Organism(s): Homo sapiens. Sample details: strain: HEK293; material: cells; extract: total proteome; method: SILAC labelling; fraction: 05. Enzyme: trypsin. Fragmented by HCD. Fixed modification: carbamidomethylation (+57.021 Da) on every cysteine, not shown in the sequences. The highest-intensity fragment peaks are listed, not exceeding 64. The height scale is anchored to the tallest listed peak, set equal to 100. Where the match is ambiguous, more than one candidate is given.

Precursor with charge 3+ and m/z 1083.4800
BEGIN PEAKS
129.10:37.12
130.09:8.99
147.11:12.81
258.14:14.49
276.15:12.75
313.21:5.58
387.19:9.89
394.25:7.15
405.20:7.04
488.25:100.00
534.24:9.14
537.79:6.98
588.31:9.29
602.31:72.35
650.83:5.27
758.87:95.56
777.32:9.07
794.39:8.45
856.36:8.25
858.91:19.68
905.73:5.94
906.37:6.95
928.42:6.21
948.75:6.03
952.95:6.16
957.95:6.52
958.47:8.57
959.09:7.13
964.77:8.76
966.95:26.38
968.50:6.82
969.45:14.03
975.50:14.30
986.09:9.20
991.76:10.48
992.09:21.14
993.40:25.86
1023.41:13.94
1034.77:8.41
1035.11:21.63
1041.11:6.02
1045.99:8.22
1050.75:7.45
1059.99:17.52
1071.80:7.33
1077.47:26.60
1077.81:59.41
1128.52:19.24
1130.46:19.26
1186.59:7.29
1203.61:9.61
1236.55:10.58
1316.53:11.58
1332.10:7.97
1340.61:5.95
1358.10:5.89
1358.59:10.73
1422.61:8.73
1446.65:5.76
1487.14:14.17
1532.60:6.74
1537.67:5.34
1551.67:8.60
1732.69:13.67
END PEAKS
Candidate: RREFITGDVEPTDAESEWHSENEEEEK (confident, 99%)
PTMs: none
Chemical formula: C136H202N38O55
Monoisotopic mass: 3247.4178 Da
Error: +0.1 ppm
Share of listed intensity explained: 79%
Taxon: Homo sapiens
Measured neutral mass: 3247.418 Da
Residues the ladder does not order: E3-D8, T12-D13, S16-E17, N22-E23
Annotated peaks:
m/z 129.10: y1-18
m/z 130.09: y1-17
m/z 147.11: y1
m/z 258.14: y2-18
m/z 276.15: y2
m/z 313.21: b2
m/z 387.19: y3-18
m/z 405.20: y3
m/z 488.25: b8^2
m/z 534.24: y4
m/z 537.79: b9^2
m/z 602.31: b10^2
m/z 650.83: b11^2
m/z 758.87: b13^2
m/z 777.32: y6
m/z 794.39: b14^2
m/z 858.91: b15^2
m/z 906.37: y7
m/z 957.95: b17-18^2
m/z 958.47: b8-17
m/z 966.95: b17^2
m/z 975.50: b8
m/z 993.40: y8
m/z 1023.41: y17^2
m/z 1059.99: b18^2
m/z 1077.47: p-18^3
m/z 1077.81: p-17^3
m/z 1128.52: b19^2
m/z 1130.46: y9
m/z 1186.59: b10-17
m/z 1203.61: b10
m/z 1236.55: b21^2
m/z 1316.53: y10
m/z 1358.10: b23^2
m/z 1358.59: b23^2 isotope
m/z 1422.61: b24^2
m/z 1487.14: b25^2
m/z 1532.60: y12
m/z 1537.67: y26-18^2
m/z 1551.67: b26^2
m/z 1732.69: y14